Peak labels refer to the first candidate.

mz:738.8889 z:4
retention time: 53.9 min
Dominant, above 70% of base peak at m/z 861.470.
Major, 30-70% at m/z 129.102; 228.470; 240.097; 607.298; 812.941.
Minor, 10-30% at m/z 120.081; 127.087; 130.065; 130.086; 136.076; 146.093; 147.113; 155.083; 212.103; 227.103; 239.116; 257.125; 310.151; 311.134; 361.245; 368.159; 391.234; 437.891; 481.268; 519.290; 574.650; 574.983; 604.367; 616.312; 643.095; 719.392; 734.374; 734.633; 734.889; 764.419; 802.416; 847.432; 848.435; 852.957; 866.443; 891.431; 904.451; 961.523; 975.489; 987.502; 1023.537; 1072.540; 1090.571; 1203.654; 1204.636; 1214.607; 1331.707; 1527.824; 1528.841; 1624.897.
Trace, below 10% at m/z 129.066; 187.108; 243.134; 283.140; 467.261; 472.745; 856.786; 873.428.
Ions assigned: 127.087 = GP-CO internal, 129.066 = AG internal, 129.102 = y1-H2O, 130.086 = y1-NH3, 147.113 = y1, 155.083 = GP internal, 212.103 = GPG internal, 227.103 = PE internal, 239.116 = b2-H2O, 240.097 = b2-NH3, 243.134 = LE internal, 257.125 = b2, 283.140 = AGPG internal, 310.151 = b3-H2O, 311.134 = b3-NH3, 361.245 = y3, 368.159 = b4-NH3, 391.234 = PPPV internal, 467.261 = PGPSK internal, 472.745 = y8-NH3 2+, 481.268 = y8 2+, 519.290 = PPPVQ internal, 574.650 = y15 3+, 574.983 = y15 3+ 13C, 604.367 = y5, 607.298 = b13-H2O 2+, 616.312 = b13 2+, 719.392 = y6, 734.633 = p-NH3 4+, 734.889 = p-NH3 4+ 13C, 764.419 = y13 2+, 802.416 = b17-H2O 2+, 812.941 = y14 2+, 848.435 = y7, 852.957 = y15-NH3 2+, 856.786 = y24 3+, 861.470 = y15 2+, 866.443 = b18-H2O 2+, 891.431 = b10-NH3, 961.523 = y8, 987.502 = b11-H2O, 1072.540 = y9-H2O, 1090.571 = y9, 1203.654 = y10, 1331.707 = y11, 1527.824 = y13, 1624.897 = y14
Best match: QQAGPGPSKGPPEPPPVQLELEDKDTLK
Confidence: 99%
Other possibilities: none
Modifications: none; Precursor mass error: +0.8 ppm; Backbone bonds with an ion: 14 of 27; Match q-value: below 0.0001; Protein: Probable ATP-dependent RNA helicase DHX37 (DHX37, Q8IY37); Location: 14-41; Precursor neutral mass: 2951.526 Da

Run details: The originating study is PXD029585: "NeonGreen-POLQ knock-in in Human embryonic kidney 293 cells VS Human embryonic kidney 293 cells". Origin (species): Homo sapiens. Sample details: strain: HEK-293T; material: nuclear extract; extract: mNeonGreen-Trap immunoprecipitation. Protein cleavage by trypsin. Run on Orbitrap Exploris 480, fragmented with HCD.